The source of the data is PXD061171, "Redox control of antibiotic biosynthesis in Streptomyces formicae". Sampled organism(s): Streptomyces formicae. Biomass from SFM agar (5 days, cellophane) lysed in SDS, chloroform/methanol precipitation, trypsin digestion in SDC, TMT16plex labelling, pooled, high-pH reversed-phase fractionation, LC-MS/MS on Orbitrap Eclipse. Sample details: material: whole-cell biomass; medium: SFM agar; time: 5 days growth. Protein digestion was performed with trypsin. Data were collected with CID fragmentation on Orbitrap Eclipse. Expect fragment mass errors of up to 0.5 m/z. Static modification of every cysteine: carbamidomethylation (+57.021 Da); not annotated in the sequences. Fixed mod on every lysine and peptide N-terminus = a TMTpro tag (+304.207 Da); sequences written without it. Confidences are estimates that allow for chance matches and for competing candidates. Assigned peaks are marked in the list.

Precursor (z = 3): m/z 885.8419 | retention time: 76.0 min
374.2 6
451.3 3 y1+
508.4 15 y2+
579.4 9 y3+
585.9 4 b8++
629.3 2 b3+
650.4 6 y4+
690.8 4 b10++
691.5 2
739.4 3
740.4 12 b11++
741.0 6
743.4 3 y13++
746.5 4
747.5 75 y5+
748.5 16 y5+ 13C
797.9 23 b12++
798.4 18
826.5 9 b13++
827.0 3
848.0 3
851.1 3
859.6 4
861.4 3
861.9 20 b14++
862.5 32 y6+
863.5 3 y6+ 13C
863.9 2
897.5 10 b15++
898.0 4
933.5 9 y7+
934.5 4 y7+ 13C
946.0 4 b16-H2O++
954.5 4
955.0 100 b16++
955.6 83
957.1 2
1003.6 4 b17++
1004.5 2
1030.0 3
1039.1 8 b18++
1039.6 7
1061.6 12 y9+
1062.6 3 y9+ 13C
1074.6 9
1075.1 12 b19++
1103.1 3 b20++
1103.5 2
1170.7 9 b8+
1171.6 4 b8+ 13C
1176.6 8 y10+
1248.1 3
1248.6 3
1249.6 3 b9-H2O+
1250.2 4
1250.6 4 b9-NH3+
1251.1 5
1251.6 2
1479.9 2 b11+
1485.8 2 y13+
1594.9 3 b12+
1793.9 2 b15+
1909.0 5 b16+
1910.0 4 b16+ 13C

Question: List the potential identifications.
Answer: PARPLPYAPLVDGAADPAAGK [0.99]

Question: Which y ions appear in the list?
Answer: y1, y2, y3, y4, y5, y6, y7, y9, y10 and y13.

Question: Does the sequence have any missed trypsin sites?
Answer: No missed sites.

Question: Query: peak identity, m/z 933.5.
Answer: m/z 933.5 is y7+: the last 7 residues (ADPAAGK), charge 1+.